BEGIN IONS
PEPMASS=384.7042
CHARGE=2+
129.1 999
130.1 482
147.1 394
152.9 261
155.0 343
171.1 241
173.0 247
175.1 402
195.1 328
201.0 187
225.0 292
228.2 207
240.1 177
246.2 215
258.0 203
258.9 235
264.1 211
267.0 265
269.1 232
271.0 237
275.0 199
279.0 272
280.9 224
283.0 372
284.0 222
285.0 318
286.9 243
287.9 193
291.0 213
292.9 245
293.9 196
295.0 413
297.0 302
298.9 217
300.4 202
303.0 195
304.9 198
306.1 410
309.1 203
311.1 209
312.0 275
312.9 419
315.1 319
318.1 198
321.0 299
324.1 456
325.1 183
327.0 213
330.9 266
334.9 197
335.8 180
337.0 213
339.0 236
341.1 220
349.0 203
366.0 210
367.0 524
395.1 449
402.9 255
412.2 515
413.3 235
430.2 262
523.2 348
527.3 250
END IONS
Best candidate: KAS(+79.97)VGVK (prob. 0.80)
What each peak is: 147.1 -> y1, 246.2 -> y2, 367.0 -> b3, 523.2 -> b5, 129.1 -> y1-H2O, 269.1 -> b3-H3PO4, 339.0 -> a3

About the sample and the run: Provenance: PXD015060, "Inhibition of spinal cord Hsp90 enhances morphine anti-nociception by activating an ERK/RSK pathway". Sampled organism(s): Mus musculus. Sample conditions: material: spinal cord lysate; extract: SDS-PAGE gel slice, in-gel trypsin digest. Data were collected on Orbitrap Fusion Lumos. Expect fragment mass errors of up to 0.5 m/z.